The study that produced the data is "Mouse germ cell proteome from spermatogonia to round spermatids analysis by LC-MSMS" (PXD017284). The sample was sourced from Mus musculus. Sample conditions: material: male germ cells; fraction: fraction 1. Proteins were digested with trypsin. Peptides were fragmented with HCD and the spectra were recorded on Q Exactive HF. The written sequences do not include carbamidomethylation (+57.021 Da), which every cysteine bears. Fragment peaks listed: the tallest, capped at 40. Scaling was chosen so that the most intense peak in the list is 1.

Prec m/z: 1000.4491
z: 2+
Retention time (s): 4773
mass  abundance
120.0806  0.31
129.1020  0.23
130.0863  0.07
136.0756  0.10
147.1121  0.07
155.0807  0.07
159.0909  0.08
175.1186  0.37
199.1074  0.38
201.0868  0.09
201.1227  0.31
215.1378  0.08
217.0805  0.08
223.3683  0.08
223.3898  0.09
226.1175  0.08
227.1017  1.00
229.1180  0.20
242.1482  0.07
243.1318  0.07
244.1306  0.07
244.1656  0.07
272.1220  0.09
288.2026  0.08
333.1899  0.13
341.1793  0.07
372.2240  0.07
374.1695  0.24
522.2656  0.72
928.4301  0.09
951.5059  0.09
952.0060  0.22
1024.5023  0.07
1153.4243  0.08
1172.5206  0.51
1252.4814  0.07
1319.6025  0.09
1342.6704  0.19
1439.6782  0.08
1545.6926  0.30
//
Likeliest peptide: DLPEPEFPFQYDPSYR [90%]
Elemental formula: C94H126N20O29
Precursor error: -8.2 ppm
Explained intensity: 56%
Bond coverage: 5 of 15
From protein: G-protein coupled receptor-associated sorting protein 2 (Gprasp2, Q8BUY8)
Precursor neutral mass: 1998.884 Da
Matched peaks: 120.0806 is F immonium | 136.0756 is Y immonium | 175.1186 is y1 | 199.1074 is PE-CO internal | 201.1227 is a2 | 227.1017 is PE internal | 229.1180 is b2 | 374.1695 is PEF internal | 522.2656 is y4 | 1319.6025 is y10 | 1545.6926 is y12